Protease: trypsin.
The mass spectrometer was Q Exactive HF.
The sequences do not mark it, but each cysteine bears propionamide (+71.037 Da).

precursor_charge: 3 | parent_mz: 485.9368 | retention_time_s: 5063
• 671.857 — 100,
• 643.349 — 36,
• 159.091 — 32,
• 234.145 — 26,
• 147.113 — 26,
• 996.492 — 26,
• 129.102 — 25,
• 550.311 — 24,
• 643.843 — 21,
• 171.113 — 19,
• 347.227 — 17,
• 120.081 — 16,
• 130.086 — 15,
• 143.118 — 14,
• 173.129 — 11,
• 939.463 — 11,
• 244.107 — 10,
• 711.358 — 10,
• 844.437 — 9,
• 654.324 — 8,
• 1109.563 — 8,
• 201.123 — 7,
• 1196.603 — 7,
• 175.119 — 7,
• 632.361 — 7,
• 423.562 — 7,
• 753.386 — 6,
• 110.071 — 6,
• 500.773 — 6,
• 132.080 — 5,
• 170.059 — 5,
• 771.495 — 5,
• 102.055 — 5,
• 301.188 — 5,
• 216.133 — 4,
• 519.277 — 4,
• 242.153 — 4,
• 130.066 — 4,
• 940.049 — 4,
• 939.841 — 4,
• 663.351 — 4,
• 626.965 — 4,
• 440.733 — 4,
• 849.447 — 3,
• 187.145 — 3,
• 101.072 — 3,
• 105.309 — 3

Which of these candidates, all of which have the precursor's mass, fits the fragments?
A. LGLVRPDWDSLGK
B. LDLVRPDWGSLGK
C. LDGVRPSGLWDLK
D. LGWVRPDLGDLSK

The answer is D.

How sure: 0.99
Assigned peaks: 129.10 y1-H2O | 130.09 y1-NH3 | 143.12 a2 | 147.11 y1 | 159.09 imm(W) | 171.11 b2 | 173.13 internal LS-CO | 201.12 internal LS | 216.13 y2-H2O | 234.15 y2 | 244.11 internal GW | 347.23 y3 | 500.77 y9++ | 519.28 y5 | 550.31 y10++ | 632.36 y6 | 643.35 y11++ | 663.35 y12-NH3++ | 671.86 y12++ | 844.44 y8 | 1109.56 b10